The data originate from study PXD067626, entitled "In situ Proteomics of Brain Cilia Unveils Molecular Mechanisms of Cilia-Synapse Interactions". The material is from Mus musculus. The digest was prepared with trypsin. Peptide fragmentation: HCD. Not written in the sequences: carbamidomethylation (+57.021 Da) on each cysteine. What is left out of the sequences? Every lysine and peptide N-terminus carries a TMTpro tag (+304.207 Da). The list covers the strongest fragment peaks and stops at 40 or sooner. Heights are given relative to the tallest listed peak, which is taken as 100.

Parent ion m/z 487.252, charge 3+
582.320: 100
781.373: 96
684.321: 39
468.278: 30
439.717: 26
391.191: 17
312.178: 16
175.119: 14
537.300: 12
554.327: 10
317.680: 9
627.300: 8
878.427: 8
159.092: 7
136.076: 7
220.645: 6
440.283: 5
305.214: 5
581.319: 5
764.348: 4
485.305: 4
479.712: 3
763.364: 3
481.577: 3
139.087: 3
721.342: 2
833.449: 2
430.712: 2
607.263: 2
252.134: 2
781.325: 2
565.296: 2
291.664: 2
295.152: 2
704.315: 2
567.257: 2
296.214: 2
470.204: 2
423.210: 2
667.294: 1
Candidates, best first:
1. YNPPGWEHR, probability 0.99
Molecular formula: C61[13C]7H95N17[15N]2O17; Theoretical neutral mass: 1458.7329 Da; Matched intensity: 90%; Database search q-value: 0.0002; Protein match: Myotubularin-related protein 5 (Sbf1, Q6ZPE2); Position in protein: 1073-1081; Observed mass: 1458.734 Da; Order not fixed by the main ion series: W6-E7
Matched peaks:
582.320: 100 (b2)
781.373: 96 (y6)
684.321: 39 (y5)
468.278: 30 (b1)
439.717: 26 (y7++)
391.191: 17 (y6++)
312.178: 16 (y2)
175.119: 14 (y1)
537.300: 12 (?)
554.327: 10 (a2)
317.680: 9 (?)
627.300: 8 (y4)
878.427: 8 (y7)
159.092: 7 (Imm-W)
136.076: 7 (Imm-Y)
220.645: 6 (?)
440.283: 5 (a1)
305.214: 5 (intact tag)
581.319: 5 (?)
764.348: 4 (y6-NH3)
485.305: 4 (?)
479.712: 3 (?)
763.364: 3 (y6-H2O)
481.577: 3 (p-NH3+++)
139.087: 3 (?)
721.342: 2 (?)
833.449: 2 (b5)
430.712: 2 (y7-H2O++)
607.263: 2 (internal-PGWEH)
252.134: 2 (internal-PPG)
781.325: 2 (?)
565.296: 2 (b2-NH3)
291.664: 2 (?)
295.152: 2 (y2-NH3)
704.315: 2 (internal-PPGWEH)
567.257: 2 (internal-PPGWE)
296.214: 2 (?)
470.204: 2 (internal-PGWE)
423.210: 2 (y3-H2O)
667.294: 1 (y5-NH3)